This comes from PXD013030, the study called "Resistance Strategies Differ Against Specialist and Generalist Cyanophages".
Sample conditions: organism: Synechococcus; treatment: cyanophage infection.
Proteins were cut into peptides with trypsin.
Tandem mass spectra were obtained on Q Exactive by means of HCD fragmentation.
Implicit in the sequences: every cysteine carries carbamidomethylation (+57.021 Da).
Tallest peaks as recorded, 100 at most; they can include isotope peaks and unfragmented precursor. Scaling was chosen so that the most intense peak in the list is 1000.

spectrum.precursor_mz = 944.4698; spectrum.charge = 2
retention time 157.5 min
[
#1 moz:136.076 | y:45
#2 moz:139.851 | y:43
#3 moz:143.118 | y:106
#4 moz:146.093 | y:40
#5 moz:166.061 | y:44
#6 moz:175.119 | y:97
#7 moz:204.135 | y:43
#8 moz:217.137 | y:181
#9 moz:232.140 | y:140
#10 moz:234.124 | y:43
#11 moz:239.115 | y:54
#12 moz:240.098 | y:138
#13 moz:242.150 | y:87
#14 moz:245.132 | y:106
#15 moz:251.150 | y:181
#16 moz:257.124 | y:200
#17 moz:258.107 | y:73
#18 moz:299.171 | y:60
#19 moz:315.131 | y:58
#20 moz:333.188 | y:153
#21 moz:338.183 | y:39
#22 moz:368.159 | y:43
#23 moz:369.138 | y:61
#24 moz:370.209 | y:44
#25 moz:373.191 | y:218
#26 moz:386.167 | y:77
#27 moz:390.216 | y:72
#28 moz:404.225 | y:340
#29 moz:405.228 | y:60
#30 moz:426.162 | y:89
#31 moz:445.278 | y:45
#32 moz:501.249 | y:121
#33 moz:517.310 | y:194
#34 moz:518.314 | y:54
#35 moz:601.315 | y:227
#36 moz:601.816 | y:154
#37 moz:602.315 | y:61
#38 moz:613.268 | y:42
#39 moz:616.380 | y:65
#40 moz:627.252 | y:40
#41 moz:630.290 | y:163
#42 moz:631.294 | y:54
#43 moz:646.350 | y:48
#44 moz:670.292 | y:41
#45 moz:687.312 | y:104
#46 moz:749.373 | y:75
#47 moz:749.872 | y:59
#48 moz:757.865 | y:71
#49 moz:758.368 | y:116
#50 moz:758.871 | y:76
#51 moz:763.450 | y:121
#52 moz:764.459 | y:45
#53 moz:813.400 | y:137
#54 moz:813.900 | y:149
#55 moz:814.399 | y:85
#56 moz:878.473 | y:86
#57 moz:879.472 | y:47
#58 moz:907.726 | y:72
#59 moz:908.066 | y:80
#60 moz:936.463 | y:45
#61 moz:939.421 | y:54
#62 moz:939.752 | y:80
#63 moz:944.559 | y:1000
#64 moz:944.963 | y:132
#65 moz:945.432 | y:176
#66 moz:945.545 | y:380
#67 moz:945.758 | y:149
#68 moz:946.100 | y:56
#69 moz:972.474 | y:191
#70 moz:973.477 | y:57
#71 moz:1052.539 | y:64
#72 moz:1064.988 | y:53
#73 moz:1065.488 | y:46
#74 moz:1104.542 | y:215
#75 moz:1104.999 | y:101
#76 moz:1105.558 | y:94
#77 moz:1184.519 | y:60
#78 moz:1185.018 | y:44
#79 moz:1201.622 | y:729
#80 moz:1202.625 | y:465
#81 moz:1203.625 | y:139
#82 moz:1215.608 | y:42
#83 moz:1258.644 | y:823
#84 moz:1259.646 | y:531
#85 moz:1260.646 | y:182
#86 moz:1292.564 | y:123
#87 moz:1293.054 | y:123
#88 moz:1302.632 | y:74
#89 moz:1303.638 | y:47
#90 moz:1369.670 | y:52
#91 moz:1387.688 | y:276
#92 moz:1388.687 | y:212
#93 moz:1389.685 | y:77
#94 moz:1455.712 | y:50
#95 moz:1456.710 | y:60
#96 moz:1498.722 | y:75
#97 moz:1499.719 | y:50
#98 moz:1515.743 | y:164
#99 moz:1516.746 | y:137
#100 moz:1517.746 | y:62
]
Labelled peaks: 175.119 is y1, 232.140 is y2, 333.188 is y3, 404.225 is y4, 517.310 is y5, 616.380 is y6, 763.450 is y7, 878.473 is y8, 1201.622 is y11, 601.315 is y11++, 1258.644 is y12, 1387.688 is y13, 1515.743 is y14, 758.368 is y14++, 245.132 is b2, 373.191 is b3, 501.249 is b4, 630.290 is b5, 687.312 is b6, 1369.670 is y13-H2O, 1498.722 is y14-NH3, 749.373 is y14-H2O++, 813.400 is y15-H2O++, 613.268 is b5-NH3, 670.292 is b6-NH3, 217.137 is a2, 240.098 is int QE-H2O, 242.150 is int LQ, 257.124 is int QQ, 258.107 is int QE, 315.131 is int QEG, 368.159 is int QQE-H2O, 370.209 is int LQQ, 386.167 is int QQE, 405.228 is y4 iso1, 518.314 is y5 iso1, 601.816 is y11++ iso1, 602.315 is y11++ iso2, 631.294 is b5 iso1, 749.872 is y14-H2O++ iso1, 758.871 is y14++ iso1, 764.459 is y7 iso1, 813.900 is y15-H2O++ iso1, 814.399 is y15-H2O++ iso2, 879.472 is y8 iso1, 1202.625 is y11 iso1, 1203.625 is y11 iso2, 1259.646 is y12 iso1, 1260.646 is y12 iso2, 1388.687 is y13 iso1, 1389.685 is y13 iso2, 1499.719 is y14-NH3 iso1, 1516.746 is y14 iso1, 1517.746 is y14 iso2
Match: MLQQEGPPEDFVIATGR
Match confidence: near certain, 99%
Mods: none
Molecular formula: C82H130N22O27S
Calculated monoisotopic mass: 1886.9196 Da
Intensity explained: 63%
Cleavages seen: 13 of 16
Neutral mass: 1886.925 Da
Order not fixed by the main ion series: M1-L2, P7-E9